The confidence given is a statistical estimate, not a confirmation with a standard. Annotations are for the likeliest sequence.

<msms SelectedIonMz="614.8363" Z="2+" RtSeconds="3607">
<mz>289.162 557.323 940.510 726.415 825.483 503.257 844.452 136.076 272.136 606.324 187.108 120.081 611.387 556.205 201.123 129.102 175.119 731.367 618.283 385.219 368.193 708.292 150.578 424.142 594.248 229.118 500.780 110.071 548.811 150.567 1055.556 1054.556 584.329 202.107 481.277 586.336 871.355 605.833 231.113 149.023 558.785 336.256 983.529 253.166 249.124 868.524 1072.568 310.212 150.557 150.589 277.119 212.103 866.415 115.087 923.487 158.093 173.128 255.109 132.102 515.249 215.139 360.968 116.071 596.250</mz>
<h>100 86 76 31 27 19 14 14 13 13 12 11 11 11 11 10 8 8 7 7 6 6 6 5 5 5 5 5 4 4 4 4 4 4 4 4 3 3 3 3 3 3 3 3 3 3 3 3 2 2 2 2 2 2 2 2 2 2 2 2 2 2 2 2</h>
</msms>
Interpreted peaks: 175.119 is y1 +R, 289.162 is y2 +N, 503.257 is y4 +VD, 618.283 is y5 +D, 731.367 is y6 +L, 844.452 is y7 +L, 500.780 is y8(2+) +R, 557.323 is y9(2+) +L, 229.118 is b2 +DL, 385.219 is b3 +R, 611.387 is b5 +LL, 726.415 is b6 +D, 825.483 is b7 +V, 940.510 is b8 +D, 1054.556 is b9 +N, 158.093 is y1-17, 272.136 is y2-17, 983.529 is y8-17, 548.811 is y9-17(2+), 368.193 is b3-17, 481.277 is b4-17, 923.487 is b8-17, 201.123 is a2, 605.833 is prec-18(2+), 606.324 is prec-17(2+), 1055.556 is b9 iso1
Likeliest peptide: DLRLLDVDNR
Est. probability: 99%
Alternative assignments: none
Mods: none; Calculated monoisotopic mass: 1227.6571 Da; Intensity explained: 75%; Bonds covered: 9 of 9; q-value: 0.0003; From protein: Cytochrome c oxidase subunit 2 (MT-CO2, P00403); Position in protein: 132-141; Organism: Homo sapiens; Residues whose order the peaks leave open: none

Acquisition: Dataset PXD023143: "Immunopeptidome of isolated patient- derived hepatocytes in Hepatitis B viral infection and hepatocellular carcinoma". The sample originates from Homo sapiens. The sample: extract: HLA-I bound peptides (immunoprecipitation). The experiment did not involve protease digestion of the sample. Instrument used: Orbitrap Fusion Lumos. Fragmentation used: HCD.